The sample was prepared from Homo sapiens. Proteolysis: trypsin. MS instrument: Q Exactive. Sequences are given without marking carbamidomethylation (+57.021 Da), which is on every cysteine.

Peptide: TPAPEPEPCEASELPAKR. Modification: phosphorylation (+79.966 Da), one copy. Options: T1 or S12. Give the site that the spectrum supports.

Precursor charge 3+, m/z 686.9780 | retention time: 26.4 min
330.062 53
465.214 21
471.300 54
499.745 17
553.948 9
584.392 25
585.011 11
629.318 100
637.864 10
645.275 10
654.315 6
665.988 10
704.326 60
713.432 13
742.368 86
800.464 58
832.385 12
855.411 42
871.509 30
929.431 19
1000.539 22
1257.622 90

It sits on T1: T(ph)PAPEPEPCEASELPAKR. On the basis of y11(2+) at 629.318, y13(2+) at 742.368 and y11 at 1257.622, the site that fits is T1, not S12.

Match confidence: very strong
Assignments:
471.300,y4
584.392,y5
713.432,y6
800.464,y7
871.509,y8
1000.539,y9
1257.622,y11
629.318,y11(2+)
742.368,y13(2+)
855.411,y15(2+)
704.326,b7-H3PO4
654.315,parent-H3PO4(3+)